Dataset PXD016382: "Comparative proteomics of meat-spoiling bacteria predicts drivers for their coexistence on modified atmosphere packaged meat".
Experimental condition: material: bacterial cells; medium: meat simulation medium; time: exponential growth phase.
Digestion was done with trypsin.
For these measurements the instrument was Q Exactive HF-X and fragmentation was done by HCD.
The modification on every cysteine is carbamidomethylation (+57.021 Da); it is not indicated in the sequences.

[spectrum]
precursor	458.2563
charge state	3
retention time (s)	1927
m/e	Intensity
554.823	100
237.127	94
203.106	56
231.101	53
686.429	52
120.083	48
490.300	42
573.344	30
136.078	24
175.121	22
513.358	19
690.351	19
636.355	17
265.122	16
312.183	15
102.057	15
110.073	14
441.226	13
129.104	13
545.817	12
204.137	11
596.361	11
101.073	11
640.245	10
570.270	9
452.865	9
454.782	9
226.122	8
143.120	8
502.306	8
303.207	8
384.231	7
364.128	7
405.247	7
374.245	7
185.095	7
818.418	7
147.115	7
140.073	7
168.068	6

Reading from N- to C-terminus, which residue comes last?
R, that is, arginine.

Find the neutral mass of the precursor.
It is 1371.747 Da, since (m/z − 1.00728) × 3 gives that value.

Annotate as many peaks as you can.
y1 +R = 175.12, y5 = 596.36, y7++ +GR = 405.25, y8++ +V = 454.78, y9++ +A = 490.30, y10++ +E = 554.82, y11++ +Y = 636.36, b2 +TY = 265.12, y10-H2O++ = 545.82, a2 = 237.13, Imm-E = 102.06, Imm-Y = 136.08

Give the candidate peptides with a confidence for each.
TYEAVGRPLPNR
Certainty: secure
Likely also present: TELAQAVGK (2+), giving y1 = 147.12, y2 = 204.14, b2 = 231.10, y3 = 303.21, y4 = 374.25, y5 = 502.31, y6 = 573.34, y7 = 686.43